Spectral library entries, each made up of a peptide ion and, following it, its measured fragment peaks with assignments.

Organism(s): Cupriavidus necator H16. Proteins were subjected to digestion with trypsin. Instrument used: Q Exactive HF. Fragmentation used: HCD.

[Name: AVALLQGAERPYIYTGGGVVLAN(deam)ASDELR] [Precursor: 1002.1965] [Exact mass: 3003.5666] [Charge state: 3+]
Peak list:
213.16|125 = VL internal
242.15|471 = b3
284.20|82 = VAL internal
288.20|106 = y2
327.24|138 = a4
355.23|374 = b4
369.25|121 = GVVL internal
417.25|132 = y3
440.32|92 = a5
458.26|351
468.32|190 = b5
596.38|102 = b6
619.30|180 = y5
690.34|563 = y6
805.37|759 = y7
824.44|86
876.41|1000 = y8
909.48|180 = b18²⁺
989.49|833 = y9
1009.58|366 = b10
1085.56|83
1088.56|888 = y10
1186.61|90
1187.63|113 = y11
1205.11|266 = y23²⁺
1222.59|84
1244.65|102 = y12
1260.63|150 = y24-NH3²⁺
1269.14|218 = y24²⁺
1301.67|143 = y13
1321.65|83
1325.68|180 = y25²⁺
1350.64|89
1358.69|229 = y14
1382.78|395 = b13
1459.74|148 = y15
1481.76|115
1545.85|202 = b14
1622.80|83 = y16
1646.89|98 = b15
$$$$
Estimated probability: 0.99

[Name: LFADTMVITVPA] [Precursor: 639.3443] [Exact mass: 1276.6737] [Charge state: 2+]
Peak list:
89.06|17
102.06|21
120.08|81 = Imm-F
133.09|15
136.08|16
147.11|13
185.16|18
187.11|1000 = y2
197.13|34 = VP internal
201.12|13 = TV internal
229.12|25
233.16|53 = a2
254.15|18
261.16|38 = b2
282.14|29
286.18|23 = y3
296.20|31
411.19|30
427.24|13
447.19|15 = DTMV internal
447.22|16 = b4
518.23|26
562.32|15
566.23|14
601.26|13
631.31|24
633.36|21
661.30|21 = b6-H2O
665.30|25
679.31|46 = b6
704.40|33
712.37|18
714.35|14
730.38|18
760.37|23 = b7-H2O
778.38|60 = b7
832.45|19
843.40|15
861.42|22
974.50|19 = b9-H2O
$$$$
Estimated probability: 0.99

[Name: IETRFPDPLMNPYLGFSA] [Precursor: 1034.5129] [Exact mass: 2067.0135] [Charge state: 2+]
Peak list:
177.09|222 = y2
233.13|281 = PY-CO internal
235.11|104 = FS internal
261.12|257 = PY internal
292.13|79 = GFS internal
324.15|77 = y3
363.17|108 = y4-H2O
374.21|160 = PYL internal
375.17|135 = NPY internal
431.23|122 = PYLG internal
456.23|76 = PLMN internal
488.25|95 = NPYL internal
494.26|121 = y5
500.28|108 = b4
550.30|96
578.30|96 = PYLGF internal
617.30|74
647.36|92 = b5
657.83|245 = b11²⁺
706.36|195 = b12²⁺
754.38|310 = y7
765.38|94
779.37|76 = b13-NH3²⁺
787.89|99 = b13²⁺
859.43|882 = b7
872.94|89 = b15²⁺
1063.52|74
1069.57|211 = b9
1070.56|83
1072.53|85
1172.62|123 = a10
1200.61|439 = b10
1286.65|102 = a11
1297.63|80 = b11-NH3
1314.65|1000 = b11
1546.77|109 = a13
1574.77|241 = b13
1659.86|103 = a14
1687.86|188 = b14
1744.87|129 = b15
$$$$
Estimated probability: 0.99